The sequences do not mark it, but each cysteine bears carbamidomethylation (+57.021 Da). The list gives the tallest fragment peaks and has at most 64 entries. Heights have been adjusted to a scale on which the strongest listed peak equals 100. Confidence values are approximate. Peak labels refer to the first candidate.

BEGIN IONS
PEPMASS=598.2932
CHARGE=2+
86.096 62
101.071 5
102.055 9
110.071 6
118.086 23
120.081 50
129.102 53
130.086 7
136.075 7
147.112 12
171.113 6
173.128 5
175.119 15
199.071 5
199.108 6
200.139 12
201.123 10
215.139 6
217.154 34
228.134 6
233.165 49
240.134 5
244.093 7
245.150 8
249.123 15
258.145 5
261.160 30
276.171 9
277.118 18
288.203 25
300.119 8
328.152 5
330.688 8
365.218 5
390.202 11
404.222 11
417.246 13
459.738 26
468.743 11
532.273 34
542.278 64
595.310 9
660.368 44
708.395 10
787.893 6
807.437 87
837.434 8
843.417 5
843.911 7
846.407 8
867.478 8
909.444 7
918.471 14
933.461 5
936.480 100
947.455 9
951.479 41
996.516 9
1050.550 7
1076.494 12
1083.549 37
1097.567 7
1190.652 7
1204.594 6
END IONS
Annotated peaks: y(2)+ +RI 288.203 | y(3)+ +E 417.246 | y(4)+ +N[Deamidated] 532.273 | y(5)+ +K 660.368 | y(5)++ 330.688 | imm. L/I 86.096 | imm. Q 101.071 | imm. E 102.055 | imm. F 120.081
Putative peptide: [Acetyl]-AFQM[Oxidation]KN[Deamidated]ERI
Certainty: near certain, 99%
Lower-ranked matches: n/a
Precursor error: +1.3 ppm
Explained intensity: 22%
Bond coverage: 4 of 8
Precursor neutral mass: 1194.572 Da
Stretches of unproven order: A1-M4, R8-I9

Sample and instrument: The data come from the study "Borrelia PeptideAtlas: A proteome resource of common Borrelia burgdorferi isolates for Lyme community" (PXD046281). The biological source of the sample is Borreliella burgdorferi. Conditions of this sample: run type: fraction series; strain: B31-5A4; extract: total proteome, high pH reversed-phase fractionation; fraction: fraction 1.